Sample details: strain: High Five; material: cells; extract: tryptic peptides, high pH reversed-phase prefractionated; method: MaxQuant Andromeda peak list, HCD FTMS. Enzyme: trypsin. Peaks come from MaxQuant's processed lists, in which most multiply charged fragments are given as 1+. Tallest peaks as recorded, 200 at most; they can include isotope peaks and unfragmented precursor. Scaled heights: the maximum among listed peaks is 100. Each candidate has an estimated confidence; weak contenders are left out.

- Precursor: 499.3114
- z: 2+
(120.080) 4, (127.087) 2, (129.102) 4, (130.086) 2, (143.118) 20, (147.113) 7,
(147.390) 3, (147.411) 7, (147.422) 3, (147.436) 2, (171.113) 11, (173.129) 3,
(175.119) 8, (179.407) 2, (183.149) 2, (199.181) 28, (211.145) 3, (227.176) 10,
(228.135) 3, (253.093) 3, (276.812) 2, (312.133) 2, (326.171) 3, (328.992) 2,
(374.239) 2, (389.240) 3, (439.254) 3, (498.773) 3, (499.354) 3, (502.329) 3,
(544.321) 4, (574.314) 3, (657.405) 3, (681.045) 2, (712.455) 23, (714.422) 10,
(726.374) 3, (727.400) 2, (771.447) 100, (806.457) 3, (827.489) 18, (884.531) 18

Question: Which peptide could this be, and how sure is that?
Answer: LLGGLQLQR - confident

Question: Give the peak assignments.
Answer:
ion	m/z
internal-LG-CO	143.12
internal-LG	171.11
y(1)	175.12
a(2)	199.18
b(2)	227.18
internal-LGG	228.14
y(4)	544.32
y(5)	657.41
y(6)	714.42
y(7)	771.45
y(8)	884.53

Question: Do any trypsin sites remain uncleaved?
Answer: None.

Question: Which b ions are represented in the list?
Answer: b2.

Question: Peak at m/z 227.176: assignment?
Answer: Identity of m/z 227.176: b(2) - the first 2 residues (LL), charge 1+.

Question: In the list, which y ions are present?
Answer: y1, y4, y5, y6, y7 and y8.